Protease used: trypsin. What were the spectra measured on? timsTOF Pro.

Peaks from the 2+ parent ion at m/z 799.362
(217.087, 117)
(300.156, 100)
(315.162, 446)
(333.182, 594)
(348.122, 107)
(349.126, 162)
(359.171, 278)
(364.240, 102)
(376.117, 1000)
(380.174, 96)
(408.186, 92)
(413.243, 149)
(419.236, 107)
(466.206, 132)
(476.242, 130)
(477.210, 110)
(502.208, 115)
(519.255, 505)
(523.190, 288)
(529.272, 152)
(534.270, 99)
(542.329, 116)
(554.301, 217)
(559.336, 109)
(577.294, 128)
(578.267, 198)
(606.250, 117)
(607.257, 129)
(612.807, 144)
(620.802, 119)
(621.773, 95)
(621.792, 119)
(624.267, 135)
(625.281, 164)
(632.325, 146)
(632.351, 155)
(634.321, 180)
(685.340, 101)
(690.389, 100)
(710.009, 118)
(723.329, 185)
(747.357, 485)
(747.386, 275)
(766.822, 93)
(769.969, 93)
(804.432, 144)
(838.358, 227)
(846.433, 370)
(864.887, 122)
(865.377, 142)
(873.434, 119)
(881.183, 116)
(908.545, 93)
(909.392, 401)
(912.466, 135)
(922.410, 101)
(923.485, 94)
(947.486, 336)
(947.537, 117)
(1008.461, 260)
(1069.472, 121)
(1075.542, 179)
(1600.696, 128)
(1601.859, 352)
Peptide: (fo)-TDMFQTVDLWEGK
Confidence in the match: strong
Mods: formylation on the N-terminus
Molecular formula: C71H104N16O24S
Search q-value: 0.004
Precursor neutral mass: 1596.709 Da
Peak annotations: 315.162 is y3-H2O | 333.182 is y3 | 348.122 is a3 | 376.117 is b3 | 519.255 is y4 | 523.190 is b4 | 529.272 is y9-H2O^2+ | 632.351 is y5 | 747.357 is y6 | 846.433 is y7 | 947.486 is y8 | 1075.542 is y9